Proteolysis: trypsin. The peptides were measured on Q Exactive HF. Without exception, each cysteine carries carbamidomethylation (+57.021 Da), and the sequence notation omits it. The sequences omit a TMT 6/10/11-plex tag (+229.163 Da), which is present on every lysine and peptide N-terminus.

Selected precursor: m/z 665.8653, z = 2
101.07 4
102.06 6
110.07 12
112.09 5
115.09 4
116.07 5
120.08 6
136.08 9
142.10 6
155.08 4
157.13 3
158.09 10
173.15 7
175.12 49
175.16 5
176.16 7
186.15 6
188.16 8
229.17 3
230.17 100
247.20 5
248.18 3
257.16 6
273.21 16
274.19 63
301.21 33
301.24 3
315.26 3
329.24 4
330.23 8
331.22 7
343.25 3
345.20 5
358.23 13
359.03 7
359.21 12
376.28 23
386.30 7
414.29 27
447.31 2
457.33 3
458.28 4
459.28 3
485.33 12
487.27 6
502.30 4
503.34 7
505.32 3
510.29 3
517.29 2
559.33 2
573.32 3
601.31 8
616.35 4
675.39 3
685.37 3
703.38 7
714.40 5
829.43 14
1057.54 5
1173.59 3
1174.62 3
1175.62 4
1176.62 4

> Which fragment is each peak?
y(1)+ +R at 175.12; y(2)+ +V at 274.19; y(4)+ +ID at 502.30; b(1)+ +Q at 358.23; b(2)+ +E at 487.27; b(3)+ +N at 601.31; b(4)+ +L at 714.40; b(5)+ +D at 829.43; b(7)+ +ID at 1057.54; y(1)-NH3+ at 158.09; y(2)-NH3+ at 257.16; a(1)+ at 330.23; a(2)+ at 459.28; a(3)+ at 573.32; immonium Q at 101.07; immonium E at 102.06; immonium R-NH3 at 112.09; intact tag at 230.17

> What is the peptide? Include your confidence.
QENLDIDVR, probability 0.99

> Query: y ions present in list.
y1, y2 and y4.